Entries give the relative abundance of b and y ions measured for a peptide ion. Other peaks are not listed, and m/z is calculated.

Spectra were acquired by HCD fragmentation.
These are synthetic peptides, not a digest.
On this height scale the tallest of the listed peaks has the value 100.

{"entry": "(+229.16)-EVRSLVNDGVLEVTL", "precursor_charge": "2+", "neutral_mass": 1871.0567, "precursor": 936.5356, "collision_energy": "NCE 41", "mz_values": [132.102, 233.150, 359.213, 458.281, 514.309, 571.822, 600.333, 614.382, 649.867, 701.414, 706.409, 757.433, 770.930, 913.567, 1142.637, 1199.658, 1298.727], "intensity_values": [6, 17, 11, 5, 9, 83, 100, 5, 69, 5, 32, 5, 22, 5, 27, 19, 9], "label": ["y1", "y2", "b1", "b2", "b7^2", "b8^2", "b9^2", "b3", "b10^2", "b4", "b11^2", "y14^2", "b12^2", "b6", "b8", "b9", "b10"]}

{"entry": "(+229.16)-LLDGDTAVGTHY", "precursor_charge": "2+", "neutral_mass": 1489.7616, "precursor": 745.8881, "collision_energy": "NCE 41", "mz_values": [182.081, 319.140, 343.254, 420.188, 456.338, 477.209, 571.365, 576.278, 628.387, 647.315, 743.414, 748.362, 844.461, 915.498, 1014.567, 1071.588, 1172.636], "intensity_values": [1, 71, 60, 6, 33, 9, 79, 4, 14, 1, 100, 1, 59, 58, 14, 14, 2], "label": ["y1", "y2", "b1", "y3", "b2", "y4", "b3", "y5", "b4", "y6", "b5", "y7", "b6", "b7", "b8", "b9", "b10"]}

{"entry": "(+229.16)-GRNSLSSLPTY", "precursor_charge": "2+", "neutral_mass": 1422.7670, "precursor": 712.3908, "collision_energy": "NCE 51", "mz_values": [182.081, 283.129, 287.192, 422.746, 443.293, 557.336, 644.368, 844.484, 931.516], "intensity_values": [88, 100, 37, 27, 37, 24, 27, 37, 20], "label": ["y1", "y2", "b1", "b6^2", "b2", "b3", "b4", "b6", "b7"]}

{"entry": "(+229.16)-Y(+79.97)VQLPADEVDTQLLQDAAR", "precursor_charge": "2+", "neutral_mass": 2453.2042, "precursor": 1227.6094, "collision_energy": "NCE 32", "mz_values": [175.119, 246.156, 317.193, 432.220, 473.200, 560.279, 572.268, 673.363, 700.327, 786.447, 813.411, 910.464, 914.505, 981.501, 1015.553, 1096.528, 1130.580, 1225.570, 1229.648, 1324.639, 1358.691, 1439.666, 1473.718, 1544.755, 1641.808, 1754.892, 1882.950, 1982.019], "intensity_values": [10, 4, 39, 8, 27, 9, 24, 10, 61, 10, 100, 3, 5, 8, 46, 29, 12, 7, 7, 6, 23, 16, 6, 4, 70, 10, 5, 4], "label": ["y1", "y2", "y3", "y4", "b1", "y5", "b2", "y6", "b3", "y7", "b4", "b5", "y8", "b6", "y9", "b7", "y10", "b8", "y11", "b9", "y12", "b10", "y13", "y14", "y15", "y16", "y17", "y18"]}

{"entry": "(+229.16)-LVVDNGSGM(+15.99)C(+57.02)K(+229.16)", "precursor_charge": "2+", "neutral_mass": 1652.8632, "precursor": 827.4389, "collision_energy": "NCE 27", "mz_values": [343.254, 376.276, 442.323, 536.306, 541.391, 656.315, 656.418, 683.342, 740.363, 770.461, 884.417, 914.514, 971.536, 998.460, 1113.487, 1212.555, 1278.602, 1311.623], "intensity_values": [56, 14, 59, 9, 38, 4, 100, 4, 8, 14, 13, 7, 3, 50, 19, 22, 5, 16], "label": ["b1", "y1", "b2", "y2", "b3", "y10^2", "b4", "y3", "y4", "b5", "y6", "b7", "b8", "y7", "y8", "y9", "b10", "y10"]}

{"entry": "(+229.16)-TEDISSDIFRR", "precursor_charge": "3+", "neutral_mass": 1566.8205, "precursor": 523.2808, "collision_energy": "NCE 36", "mz_values": [175.119, 239.648, 296.190, 331.220, 353.703, 397.219, 440.735, 460.260, 478.288, 497.277, 554.791, 575.287, 591.373, 619.312, 688.371, 697.362, 775.404, 793.432, 862.436, 880.464, 977.462, 1090.547, 1237.617], "intensity_values": [34, 4, 75, 7, 3, 5, 7, 13, 7, 45, 5, 100, 6, 4, 20, 12, 8, 3, 3, 5, 27, 2, 1], "label": ["y1", "y3^2", "y4^2", "y2", "y5^2", "y6^2", "y7^2", "b2", "y3", "y8^2", "y9^2", "b3", "y4", "y10^2", "b4", "b10^2", "b5", "y6", "b6", "y7", "b7", "b8", "y10"]}

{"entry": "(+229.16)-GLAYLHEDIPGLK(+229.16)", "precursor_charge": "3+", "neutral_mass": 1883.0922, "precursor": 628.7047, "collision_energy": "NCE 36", "mz_values": [322.221, 376.276, 400.276, 442.763, 471.313, 489.360, 507.285, 546.381, 564.798, 621.340, 634.376, 643.434, 747.460, 756.518, 871.545, 1000.588, 1128.589], "intensity_values": [7, 16, 1, 20, 11, 6, 16, 13, 100, 5, 29, 85, 46, 7, 6, 5, 6], "label": ["y4^2", "y1", "b2", "b6^2", "b3", "y2", "b7^2", "y3", "b8^2", "b9^2", "b4", "y4", "b5", "y5", "y6", "y7", "b8"]}

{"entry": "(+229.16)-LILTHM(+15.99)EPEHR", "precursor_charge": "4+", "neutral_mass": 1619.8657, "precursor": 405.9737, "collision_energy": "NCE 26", "mz_values": [156.593, 175.119, 269.640, 312.178, 317.808, 343.254, 351.491, 389.185, 404.268, 407.679, 441.220, 456.338, 476.209, 477.786, 482.925, 526.733, 538.273, 542.307, 569.422, 583.275, 590.833, 639.817, 655.355, 667.316, 670.470, 807.529, 814.351], "intensity_values": [12, 18, 25, 51, 12, 50, 8, 2, 13, 8, 13, 100, 36, 13, 1, 31, 26, 44, 38, 9, 3, 2, 4, 10, 19, 2, 11], "label": ["y2^2", "y1", "y4^2", "y2", "y7^3", "b1", "y8^3", "y9^3", "b5^2", "y6^2", "y3", "b2", "y7^2", "b6^2", "b10^3", "y8^2", "y4", "b7^2", "b3", "y9^2", "b8^2", "y10^2", "b9^2", "y5", "b4", "b5", "y6"]}

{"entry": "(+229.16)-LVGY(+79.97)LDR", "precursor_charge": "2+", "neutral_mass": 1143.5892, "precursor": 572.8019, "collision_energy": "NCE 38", "mz_values": [175.119, 290.146, 343.254, 403.230, 442.323, 499.344, 646.260, 703.281, 742.374, 802.349, 855.458, 970.485], "intensity_values": [100, 6, 39, 3, 26, 27, 2, 15, 30, 27, 10, 35], "label": ["y1", "y2", "b1", "y3", "b2", "b3", "y4", "y5", "b4", "y6", "b5", "b6"]}

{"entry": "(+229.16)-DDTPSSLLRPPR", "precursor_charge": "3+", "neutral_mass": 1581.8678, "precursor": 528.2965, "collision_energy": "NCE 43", "mz_values": [175.119, 185.116, 263.166, 272.172, 319.708, 345.197, 369.224, 419.767, 460.224, 463.283, 511.809, 525.326, 561.272, 562.333, 607.833, 619.846, 638.410, 658.325, 745.357, 832.389, 838.526, 925.558, 945.473, 1022.611, 1058.557], "intensity_values": [59, 2, 1, 12, 3, 21, 57, 3, 100, 4, 16, 3, 83, 6, 1, 3, 3, 2, 16, 16, 3, 4, 4, 6, 1], "label": ["y1", "y3^2", "y4^2", "y2", "y5^2", "b1", "y3", "y7^2", "b2", "y8^2", "y9^2", "y4", "b3", "y10^2", "b9^2", "y11^2", "y5", "b4", "b5", "b6", "y7", "y8", "b7", "y9", "b8"]}

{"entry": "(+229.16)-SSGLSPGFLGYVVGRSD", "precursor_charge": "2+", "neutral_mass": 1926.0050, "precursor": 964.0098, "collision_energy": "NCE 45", "mz_values": [134.045, 221.077, 317.202, 377.178, 404.234, 434.199, 461.256, 533.268, 574.340, 632.336, 661.372, 677.344, 758.425, 795.400, 815.446, 852.421, 962.514, 965.505, 1075.599, 1112.573, 1132.620, 1169.595, 1266.648, 1295.683, 1353.680, 1523.785, 1610.817], "intensity_values": [2, 8, 46, 10, 41, 18, 100, 19, 72, 13, 84, 2, 2, 5, 54, 12, 26, 6, 7, 3, 13, 4, 11, 2, 4, 2, 2], "label": ["y1", "y2", "b1", "y3", "b2", "y4", "b3", "y5", "b4", "y6", "b5", "y13^2", "b6", "y7", "b7", "y8", "b8", "y9", "b9", "y10", "b10", "y11", "y12", "b11", "y13", "y15", "y16"]}